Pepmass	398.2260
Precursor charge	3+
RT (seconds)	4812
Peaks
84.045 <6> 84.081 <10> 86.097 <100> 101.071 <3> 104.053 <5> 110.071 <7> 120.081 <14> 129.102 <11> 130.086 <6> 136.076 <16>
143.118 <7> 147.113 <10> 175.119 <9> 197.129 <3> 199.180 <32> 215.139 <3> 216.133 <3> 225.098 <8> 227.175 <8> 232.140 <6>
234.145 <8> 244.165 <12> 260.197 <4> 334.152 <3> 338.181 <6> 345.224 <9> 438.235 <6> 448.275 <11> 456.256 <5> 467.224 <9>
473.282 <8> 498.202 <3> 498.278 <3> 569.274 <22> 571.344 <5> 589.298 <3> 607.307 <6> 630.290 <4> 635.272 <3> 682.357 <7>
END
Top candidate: KYESVLQLGR
Estimated confidence: very strong
Elemental formula: C53H89N15O16
Theoretical neutral mass: 1191.6612 Da
Mass error: -4.2 ppm
Bonds covered: 5 of 9
Observed mass: 1191.656 Da
Fragment annotation:
mz,ion
175.12,y1
232.14,y2
345.22,y3
473.28,y4
607.31,b5
456.26,y4-NH3
589.30,b5-H2O
84.05,E-H2O immonium
84.08,K-NH3 immonium
86.10,L/I immonium
101.07,Q immonium
136.08,Y immonium

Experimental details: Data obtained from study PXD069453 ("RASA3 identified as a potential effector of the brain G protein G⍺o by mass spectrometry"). The biological source of the sample is Mus musculus. Sample details: material: whole brain lysate immunoprecipitate; treatment: anti-Gαo IP, GDP; dose: 100 µM nucleotide; extract: gel plug in-gel tryptic digest. The enzyme used for digestion was trypsin. Recorded on Q Exactive Plus.